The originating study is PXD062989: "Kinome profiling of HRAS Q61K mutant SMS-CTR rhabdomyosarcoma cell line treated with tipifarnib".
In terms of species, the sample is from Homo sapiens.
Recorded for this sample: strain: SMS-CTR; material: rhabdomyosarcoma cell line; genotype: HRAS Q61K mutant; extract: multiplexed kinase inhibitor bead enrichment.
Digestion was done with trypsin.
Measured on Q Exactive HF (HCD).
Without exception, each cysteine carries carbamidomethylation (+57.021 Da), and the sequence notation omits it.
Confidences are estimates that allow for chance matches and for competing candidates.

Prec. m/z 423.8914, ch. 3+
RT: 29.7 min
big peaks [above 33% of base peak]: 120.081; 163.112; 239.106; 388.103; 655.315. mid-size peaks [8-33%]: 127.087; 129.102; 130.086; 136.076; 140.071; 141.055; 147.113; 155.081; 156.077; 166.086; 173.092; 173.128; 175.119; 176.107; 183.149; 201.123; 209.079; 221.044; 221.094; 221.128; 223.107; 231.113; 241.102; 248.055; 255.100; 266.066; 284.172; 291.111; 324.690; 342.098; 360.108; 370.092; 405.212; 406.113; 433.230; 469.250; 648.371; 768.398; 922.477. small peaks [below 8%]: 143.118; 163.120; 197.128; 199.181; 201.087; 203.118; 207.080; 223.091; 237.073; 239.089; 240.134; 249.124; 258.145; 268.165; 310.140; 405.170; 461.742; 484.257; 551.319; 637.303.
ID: FTVGPLGEGGAHK
Confidence: 0.99
Modifications: none | Backbone bonds with an ion: 8 of 12 | Specificity: one end was not made by the enzyme | Stretches of unproven order: F1-T2, G7-E8, G9-A11
What each peak is: {"y1 +K": 147.11, "y2 +H": 284.17, "y5 +GGA": 469.25, "y7 +GE": 655.32, "y8 +L": 768.40, "y9 2+ +P": 433.23, "y10 +G": 922.48, "y10 2+": 461.74, "b2 +FT": 249.12, "b4 +VG": 405.21, "y1-H2O": 129.10, "y1-NH3": 130.09, "y7-H2O": 637.30, "b2-H2O": 231.11, "b5-H2O": 484.26, "a2": 221.13, "int. TVG-H2O": 240.13, "int. TVG": 258.15, "int. GPL": 268.17, "F immonium": 120.08}